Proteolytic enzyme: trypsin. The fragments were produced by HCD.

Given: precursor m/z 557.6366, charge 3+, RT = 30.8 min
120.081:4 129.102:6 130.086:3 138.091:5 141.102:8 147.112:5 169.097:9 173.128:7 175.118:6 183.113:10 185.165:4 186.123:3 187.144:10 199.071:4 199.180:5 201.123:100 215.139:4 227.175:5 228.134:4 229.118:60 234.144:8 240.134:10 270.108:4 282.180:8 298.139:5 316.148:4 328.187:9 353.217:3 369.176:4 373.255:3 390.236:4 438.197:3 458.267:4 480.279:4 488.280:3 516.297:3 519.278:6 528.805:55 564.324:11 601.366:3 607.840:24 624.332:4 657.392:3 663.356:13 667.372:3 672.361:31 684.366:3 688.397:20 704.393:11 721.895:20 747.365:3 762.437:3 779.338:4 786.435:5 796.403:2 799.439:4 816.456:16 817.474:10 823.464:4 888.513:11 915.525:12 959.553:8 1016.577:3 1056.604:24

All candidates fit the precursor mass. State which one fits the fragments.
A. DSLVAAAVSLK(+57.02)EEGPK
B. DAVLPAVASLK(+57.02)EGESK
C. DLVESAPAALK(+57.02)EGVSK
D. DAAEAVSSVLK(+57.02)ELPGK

Option C, DLVESAPAALK(+57.02)EGVSK.

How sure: 90%
Ions assigned: y1-H2O 129.102; y1-NH3 130.086; internal AP-CO 141.102; y1 147.112; internal AP 169.097; a2 201.123; b2 229.118; y2 234.144; internal APA 240.134; internal VES-H2O 298.139; internal VES 316.148; b3 328.187; internal PAAL 353.217; y4 390.236; y9++ 480.279; y5 519.278; y10++ 528.805; y11++ 564.324; y12++ 607.840; y13-H2O++ 663.356; internal PAALK(+57.02)E 667.372; y13++ 672.361; y6 704.393; y14++ 721.895; y7 817.474; y8 888.513; y9 959.553; y10 1056.604